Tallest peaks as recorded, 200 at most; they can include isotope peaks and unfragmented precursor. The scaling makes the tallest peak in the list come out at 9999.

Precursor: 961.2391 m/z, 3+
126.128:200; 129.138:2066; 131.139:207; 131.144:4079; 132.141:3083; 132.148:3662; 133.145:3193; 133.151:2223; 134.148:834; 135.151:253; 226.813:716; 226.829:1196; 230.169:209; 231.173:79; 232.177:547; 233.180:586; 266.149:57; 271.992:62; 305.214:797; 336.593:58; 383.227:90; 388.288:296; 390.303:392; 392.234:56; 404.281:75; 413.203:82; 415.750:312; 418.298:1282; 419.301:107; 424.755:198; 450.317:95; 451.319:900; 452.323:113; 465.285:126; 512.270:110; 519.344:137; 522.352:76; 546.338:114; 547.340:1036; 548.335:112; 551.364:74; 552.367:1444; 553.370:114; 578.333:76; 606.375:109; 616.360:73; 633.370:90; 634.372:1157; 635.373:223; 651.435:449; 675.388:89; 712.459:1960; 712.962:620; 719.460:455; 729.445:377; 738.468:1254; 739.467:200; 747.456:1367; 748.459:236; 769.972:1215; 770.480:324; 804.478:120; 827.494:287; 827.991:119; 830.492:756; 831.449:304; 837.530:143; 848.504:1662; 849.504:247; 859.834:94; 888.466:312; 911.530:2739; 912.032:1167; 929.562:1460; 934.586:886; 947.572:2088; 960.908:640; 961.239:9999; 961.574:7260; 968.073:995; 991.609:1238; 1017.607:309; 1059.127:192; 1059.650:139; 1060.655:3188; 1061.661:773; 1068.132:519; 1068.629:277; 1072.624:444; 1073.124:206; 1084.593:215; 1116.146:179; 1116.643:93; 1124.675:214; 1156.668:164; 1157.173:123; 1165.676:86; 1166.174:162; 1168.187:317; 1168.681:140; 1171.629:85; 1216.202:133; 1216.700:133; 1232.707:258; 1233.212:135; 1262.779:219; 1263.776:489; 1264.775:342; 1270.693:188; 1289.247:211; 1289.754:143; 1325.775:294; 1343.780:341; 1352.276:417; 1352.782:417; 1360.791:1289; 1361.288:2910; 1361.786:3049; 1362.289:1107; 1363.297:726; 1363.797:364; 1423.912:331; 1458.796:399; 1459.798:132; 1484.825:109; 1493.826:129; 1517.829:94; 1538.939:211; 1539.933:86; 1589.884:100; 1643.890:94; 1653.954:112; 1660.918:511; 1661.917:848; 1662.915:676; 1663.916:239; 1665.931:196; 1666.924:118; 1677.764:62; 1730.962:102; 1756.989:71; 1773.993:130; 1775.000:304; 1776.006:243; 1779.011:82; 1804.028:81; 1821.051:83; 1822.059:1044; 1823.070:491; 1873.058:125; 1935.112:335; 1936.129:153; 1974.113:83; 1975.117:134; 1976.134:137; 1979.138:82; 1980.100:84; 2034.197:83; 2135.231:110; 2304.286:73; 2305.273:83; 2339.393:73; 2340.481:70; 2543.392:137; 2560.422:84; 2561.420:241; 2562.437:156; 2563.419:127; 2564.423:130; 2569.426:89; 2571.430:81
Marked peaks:
tag reporter 126.128
tag reporter 129.138
tag reporter 131.139
tag reporter 131.144
tag reporter 132.141
tag reporter 132.148
tag reporter 133.145
tag reporter 133.151
tag reporter 134.148
tag reporter 135.151
whole tag 305.214
internal PVSV 383.227
a1 390.303
b1 418.298
b1 iso1 419.301
y1 451.319
y1 iso1 452.323
a2 519.344
b2 547.340
internal DK[TMTpro] 548.335
y2 552.367
y2 iso1 553.370
a3 606.375
b3-H2O 616.360
b3 634.372
b3 iso1 635.373
y3 651.435
y8++ 712.459
y8++ iso1 712.962
a4 719.460
b4-H2O 729.445
y4 738.468
y4 iso1 739.467
b4 747.456
b4 iso1 748.459
y9++ 769.972
y9++ iso1 770.480
b5-H2O 830.492
internal PADDK[TMTpro] 831.449
y5 837.530
b5 848.504
b5 iso1 849.504
y12++ 911.530
y12++ iso1 912.032
b6-H2O 929.562
y6 934.586
b6 947.572
precursor+++ 961.239
precursor+++ iso1 961.574
y13++ 968.073
y7 991.609
y14++ 1017.607
y15-H2O++ 1059.127
b7 1060.655
b7 iso1 1061.661
y15++ 1068.132
y15++ iso1 1068.629
b15++ 1072.624
b15++ iso1 1073.124
b16++ 1116.146
b16++ iso1 1116.643
y16++ 1124.675
b17-H2O++ 1156.668
b17-H2O++ iso1 1157.173
b17++ 1165.676
b17++ iso1 1166.174
y17++ 1168.187
y17++ iso1 1168.681
b18++ 1216.202
b18++ iso1 1216.700
y18++ 1232.707
y18++ iso1 1233.212
b10 1343.780
y8 1423.912
b11 1458.796
b11 iso1 1459.798
y9 1538.939
y9 iso1 1539.933
y10 1653.954
y12-H2O 1804.028
y12 1822.059
y12 iso1 1823.070
y14 2034.197
Best match: [TMTpro]-LESITVLPADDK[TMTpro]GPVSVTK[TMTpro]
Estimated confidence: 99%
Mods: a TMTpro tag on the N-terminus, a TMTpro tag on K12 and a TMTpro tag on K19; Formula: C111[13C]21H224N24[15N]6O39; Monoisotopic mass: 2880.6994 Da; Mass error: -1.3 ppm; Matched intensity: 75%; Bonds covered: 17 of 18; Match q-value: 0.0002; Observed mass: 2880.695 Da; Order taken from the database: P8-A9

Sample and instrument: Enzyme: trypsin. Instrument: Orbitrap Fusion Lumos.